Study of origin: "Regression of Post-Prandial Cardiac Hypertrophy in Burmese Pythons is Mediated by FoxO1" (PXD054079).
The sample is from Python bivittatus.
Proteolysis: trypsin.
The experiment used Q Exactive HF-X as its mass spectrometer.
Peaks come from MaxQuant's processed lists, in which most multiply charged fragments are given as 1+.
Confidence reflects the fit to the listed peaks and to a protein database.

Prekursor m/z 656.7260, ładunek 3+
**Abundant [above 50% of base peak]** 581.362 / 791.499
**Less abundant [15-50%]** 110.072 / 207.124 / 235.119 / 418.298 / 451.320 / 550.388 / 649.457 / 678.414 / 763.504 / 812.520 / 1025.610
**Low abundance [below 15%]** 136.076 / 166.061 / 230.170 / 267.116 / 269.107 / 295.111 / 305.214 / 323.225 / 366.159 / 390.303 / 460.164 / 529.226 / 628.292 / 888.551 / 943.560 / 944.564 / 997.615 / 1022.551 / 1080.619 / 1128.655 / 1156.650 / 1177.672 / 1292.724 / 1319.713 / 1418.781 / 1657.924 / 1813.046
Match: (tmtpro)-IYPLPHMYVVK(tmtpro), probability 0.99
Mods: a TMTpro tag on the N-terminus and a TMTpro tag on K11
Chemical formula: C83[13C]14H152N16[15N]4O20S
Theoretical neutral mass: 1967.1564 Da
Cleavages seen: 10 of 10
Taxon: Python bivittatus
Precursor neutral mass: 1967.156 Da
Peak annotations: 110.072 imm(H) | 136.076 imm(Y) | 207.124 internal-PH-CO | 235.119 internal-PH | 267.116 internal-MY-CO | 269.107 internal-HM | 295.111 internal-MY | 305.214 whole tag | 366.159 internal-PHM | 390.303 a1 | 418.298 b1 | 451.320 y1 | 529.226 internal-PHMY | 550.388 y2 | 581.362 b2 | 628.292 internal-PHMYV | 649.457 y3 | 678.414 b3 | 763.504 a4 | 791.499 b4 | 812.520 y4 | 888.551 b5 | 943.560 y5 | 997.615 a6 | 1025.610 b6 | 1080.619 y6 | 1128.655 a7 | 1156.650 b7 | 1177.672 y7 | 1319.713 b8 | 1418.781 b9